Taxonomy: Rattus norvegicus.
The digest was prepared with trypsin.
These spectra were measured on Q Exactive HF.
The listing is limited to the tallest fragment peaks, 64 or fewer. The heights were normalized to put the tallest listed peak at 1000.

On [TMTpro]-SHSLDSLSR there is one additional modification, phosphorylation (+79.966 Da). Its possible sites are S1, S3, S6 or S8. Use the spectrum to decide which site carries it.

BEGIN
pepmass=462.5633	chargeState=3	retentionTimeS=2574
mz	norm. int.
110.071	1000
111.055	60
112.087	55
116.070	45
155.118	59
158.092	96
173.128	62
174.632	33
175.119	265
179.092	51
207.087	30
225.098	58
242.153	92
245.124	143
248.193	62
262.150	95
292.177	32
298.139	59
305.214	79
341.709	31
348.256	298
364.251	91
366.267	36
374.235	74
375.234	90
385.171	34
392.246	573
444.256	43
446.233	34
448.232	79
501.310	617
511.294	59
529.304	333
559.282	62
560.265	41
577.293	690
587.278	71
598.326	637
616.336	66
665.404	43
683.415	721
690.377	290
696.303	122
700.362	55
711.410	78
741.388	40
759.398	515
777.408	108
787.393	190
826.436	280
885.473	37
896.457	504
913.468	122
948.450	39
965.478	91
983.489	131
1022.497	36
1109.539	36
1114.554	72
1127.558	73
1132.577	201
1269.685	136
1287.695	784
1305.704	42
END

The modification must be on S3, not on S1, to fit b1 at 392.246 and b2 at 529.304. The evidence from y5 at 577.293, y6 at 690.377 and b3 at 696.303 fits S3 and not S6. Ion evidence (y5 at 577.293, y6 at 690.377 and b3 at 696.303) fits S3, not S8. S3 is the modified position, so the peptide reads [TMTpro]-SHS[Phospho]LDSLSR.

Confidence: 99%
Fragment annotation: 175.119 y1 | 262.150 y2 | 375.234 y3 | 577.293 y5 | 690.377 y6 | 392.246 b1 | 529.304 b2 | 696.303 b3 | 158.092 y1-NH3 | 245.124 y2-NH3 | 444.256 y4-H2O | 559.282 y5-H2O | 560.265 y5-NH3 | 759.398 y7-H3PO4 | 896.457 y8-H3PO4 | 511.294 b2-H2O | 598.326 b3-H3PO4 | 711.410 b4-H3PO4 | 826.436 b5-H3PO4 | 913.468 b6-H3PO4 | 364.251 a1 | 501.310 a2 | 110.071 imm. H | 112.087 imm. R-NH3 | 305.214 intact tag